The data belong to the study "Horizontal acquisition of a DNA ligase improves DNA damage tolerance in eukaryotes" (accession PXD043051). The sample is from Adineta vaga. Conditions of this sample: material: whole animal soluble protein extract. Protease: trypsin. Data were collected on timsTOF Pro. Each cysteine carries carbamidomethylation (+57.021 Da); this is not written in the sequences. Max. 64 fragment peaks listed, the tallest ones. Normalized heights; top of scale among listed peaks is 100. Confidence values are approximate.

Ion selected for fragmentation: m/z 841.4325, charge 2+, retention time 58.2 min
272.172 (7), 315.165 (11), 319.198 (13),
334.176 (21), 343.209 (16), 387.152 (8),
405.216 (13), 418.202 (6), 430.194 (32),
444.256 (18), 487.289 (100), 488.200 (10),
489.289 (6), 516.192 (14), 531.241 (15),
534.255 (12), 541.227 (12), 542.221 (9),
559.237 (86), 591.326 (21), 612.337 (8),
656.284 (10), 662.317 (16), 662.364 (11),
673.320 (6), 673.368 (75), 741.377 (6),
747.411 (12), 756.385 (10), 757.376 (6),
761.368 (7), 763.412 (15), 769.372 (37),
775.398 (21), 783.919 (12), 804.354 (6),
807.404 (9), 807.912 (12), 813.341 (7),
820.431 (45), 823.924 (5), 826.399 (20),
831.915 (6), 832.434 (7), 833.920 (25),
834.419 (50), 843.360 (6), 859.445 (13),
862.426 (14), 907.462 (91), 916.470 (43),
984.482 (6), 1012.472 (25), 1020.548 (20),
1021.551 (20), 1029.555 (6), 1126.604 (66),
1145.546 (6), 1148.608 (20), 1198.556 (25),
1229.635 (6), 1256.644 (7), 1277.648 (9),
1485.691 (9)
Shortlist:
  GLYAEQLSGTAFTAPR - 99%
Modified residues: none
Formula: C75H116N20O24
Precursor mass error: +2.0 ppm
Intensity explained: 31%
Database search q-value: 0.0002
Cleavage: one end was not made by the enzyme
Annotation:
272.172 (7) = y2, 315.165 (11) = ?, 319.198 (13) = ?,
334.176 (21) = b3, 343.209 (16) = y3, 387.152 (8) = ?,
405.216 (13) = b4, 418.202 (6) = ?, 430.194 (32) = ?,
444.256 (18) = y4, 487.289 (100) = ?, 488.200 (10) = ?,
489.289 (6) = ?, 516.192 (14) = ?, 531.241 (15) = ?,
534.255 (12) = b5, 541.227 (12) = ?, 542.221 (9) = ?,
559.237 (86) = ?, 591.326 (21) = y5, 612.337 (8) = ?,
656.284 (10) = ?, 662.317 (16) = b6, 662.364 (11) = y6,
673.320 (6) = ?, 673.368 (75) = ?, 741.377 (6) = ?,
747.411 (12) = ?, 756.385 (10) = y14 2+, 757.376 (6) = ?,
761.368 (7) = ?, 763.412 (15) = y7, 769.372 (37) = ?,
775.398 (21) = b7, 783.919 (12) = ?, 804.354 (6) = ?,
807.404 (9) = ?, 807.912 (12) = ?, 813.341 (7) = ?,
820.431 (45) = y8, 823.924 (5) = ?, 826.399 (20) = ?,
831.915 (6) = ?, 832.434 (7) = ?, 833.920 (25) = ?,
834.419 (50) = ?, 843.360 (6) = ?, 859.445 (13) = ?,
862.426 (14) = b8, 907.462 (91) = y9, 916.470 (43) = ?,
984.482 (6) = ?, 1012.472 (25) = ?, 1020.548 (20) = y10,
1021.551 (20) = y10 iso1, 1029.555 (6) = ?, 1126.604 (66) = ?,
1145.546 (6) = ?, 1148.608 (20) = y11, 1198.556 (25) = ?,
1229.635 (6) = ?, 1256.644 (7) = ?, 1277.648 (9) = y12,
1485.691 (9) = ?